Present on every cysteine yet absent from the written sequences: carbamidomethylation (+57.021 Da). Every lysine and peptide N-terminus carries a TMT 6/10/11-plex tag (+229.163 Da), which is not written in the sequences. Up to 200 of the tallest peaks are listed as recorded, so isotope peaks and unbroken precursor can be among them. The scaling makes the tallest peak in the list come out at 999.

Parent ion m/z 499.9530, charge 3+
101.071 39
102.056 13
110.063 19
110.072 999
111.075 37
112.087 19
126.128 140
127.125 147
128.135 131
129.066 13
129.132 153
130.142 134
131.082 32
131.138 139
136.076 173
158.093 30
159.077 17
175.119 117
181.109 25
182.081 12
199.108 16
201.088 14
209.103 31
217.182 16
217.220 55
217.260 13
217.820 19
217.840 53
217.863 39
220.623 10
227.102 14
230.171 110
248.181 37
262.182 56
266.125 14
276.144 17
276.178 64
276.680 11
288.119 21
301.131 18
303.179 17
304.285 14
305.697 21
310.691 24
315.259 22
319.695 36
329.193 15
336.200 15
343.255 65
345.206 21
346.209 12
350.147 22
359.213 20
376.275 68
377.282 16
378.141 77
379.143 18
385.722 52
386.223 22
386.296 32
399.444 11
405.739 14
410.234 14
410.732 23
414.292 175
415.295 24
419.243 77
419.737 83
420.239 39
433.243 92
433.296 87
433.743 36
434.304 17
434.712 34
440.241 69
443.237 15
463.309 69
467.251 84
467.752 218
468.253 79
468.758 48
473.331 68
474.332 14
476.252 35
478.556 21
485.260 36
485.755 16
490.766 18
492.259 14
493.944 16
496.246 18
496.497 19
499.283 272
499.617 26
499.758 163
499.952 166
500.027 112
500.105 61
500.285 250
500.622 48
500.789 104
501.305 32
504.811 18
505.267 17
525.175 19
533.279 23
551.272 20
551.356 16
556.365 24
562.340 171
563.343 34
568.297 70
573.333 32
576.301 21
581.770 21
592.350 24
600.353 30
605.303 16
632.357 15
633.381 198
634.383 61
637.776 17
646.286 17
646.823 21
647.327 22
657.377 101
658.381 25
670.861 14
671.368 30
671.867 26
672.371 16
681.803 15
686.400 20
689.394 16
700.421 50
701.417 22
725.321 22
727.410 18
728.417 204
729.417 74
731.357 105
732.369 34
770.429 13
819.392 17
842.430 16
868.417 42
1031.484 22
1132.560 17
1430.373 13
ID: ELQGAHAEGK, confident, 99%
Modifications: only the fixed ones | Elemental formula: C59[13C]8H110N16[15N]2O20 | Precursor error: +1.3 ppm | Backbone bonds with an ion: 8 of 9 | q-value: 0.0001 | Order not fixed by the main ion series: L2-Q3
Marked peaks: 376.275 y1 | 433.296 y2 | 562.340 y3 | 633.381 y4 | 770.429 y5 | 385.722 y5++ | 359.213 b1 | 600.353 b3 | 657.377 b4 | 728.417 b5 | 433.243 b6++ | 533.279 b8++ | 505.267 y8-NH3++ | 700.421 a5 | 493.944 prec-H2O+++ | 499.952 prec+++ | 266.125 internal-GAH | 101.071 imm Q | 102.056 imm E | 110.072 imm H | 230.171 tag ion | 126.128 reporter | 127.125 reporter | 128.135 reporter | 129.132 reporter | 130.142 reporter | 131.138 reporter | 111.075 imm H iso1 | 386.223 y5++ iso1 | 433.743 b6++ iso1 | 500.285 prec+++ iso1 | 500.622 prec+++ iso2 | 563.343 y3 iso1 | 634.383 y4 iso1 | 658.381 b4 iso1 | 729.417 b5 iso1
Apparently also in the isolation window: LAHSAEMYHYQHQR, 4+, precursor 500.75. Ions: 175.119 y1 | 303.179 y2 | 414.292 b2 | 568.297 y4 | 731.357 y5 | 868.417 y6 | 1031.484 y7 | 1132.560 b8

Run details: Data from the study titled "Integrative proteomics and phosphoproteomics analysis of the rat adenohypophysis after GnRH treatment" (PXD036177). The sample was sourced from Rattus norvegicus. Cleavage enzyme: trypsin. Acquisition details: instrument Q Exactive HF, fragmentation HCD.